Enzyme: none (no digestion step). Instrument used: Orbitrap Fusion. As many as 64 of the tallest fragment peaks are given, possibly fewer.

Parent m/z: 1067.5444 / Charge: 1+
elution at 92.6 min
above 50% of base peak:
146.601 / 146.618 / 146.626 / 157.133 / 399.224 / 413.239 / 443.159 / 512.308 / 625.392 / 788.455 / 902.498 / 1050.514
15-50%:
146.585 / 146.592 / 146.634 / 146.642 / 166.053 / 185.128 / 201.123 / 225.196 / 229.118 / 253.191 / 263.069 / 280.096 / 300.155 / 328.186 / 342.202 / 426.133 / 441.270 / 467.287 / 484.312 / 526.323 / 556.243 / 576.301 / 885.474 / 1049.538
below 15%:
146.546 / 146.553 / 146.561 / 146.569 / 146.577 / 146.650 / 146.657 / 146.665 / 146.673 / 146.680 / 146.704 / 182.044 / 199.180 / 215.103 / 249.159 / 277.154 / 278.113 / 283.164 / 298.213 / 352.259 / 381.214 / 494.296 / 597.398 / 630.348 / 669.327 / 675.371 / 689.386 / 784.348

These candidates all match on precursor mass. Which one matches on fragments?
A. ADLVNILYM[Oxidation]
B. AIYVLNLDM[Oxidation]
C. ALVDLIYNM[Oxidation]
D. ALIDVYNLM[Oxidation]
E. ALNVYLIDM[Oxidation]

C, i.e. ALVDLIYNM[Oxidation]. Compare the matched b and y ions: 5 for A, 3 for B, 12 for C, 8 for D and 3 for E.

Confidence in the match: 99%
Assigned peaks: 512.308 b5, 625.392 b6, 399.224 b4, 1050.514 prec-NH3, 788.455 b7, 443.159 y3, 157.133 a2, 902.498 b8, 185.128 b2, 328.186 internal LVD, 280.096 y2, 1049.538 prec-H2O, 484.312 a5, 229.118 internal DL, 201.123 internal DL-CO, 166.053 y1, 556.243 y4, 342.202 internal DLI, 441.270 internal LVDL, 885.474 b8-NH3, 597.398 a6, 669.327 y5, 494.296 b5-H2O, 215.103 internal VD, 249.159 internal IY-CO, 277.154 internal IY, 278.113 internal YN, 784.348 y6, 381.214 b4-H2O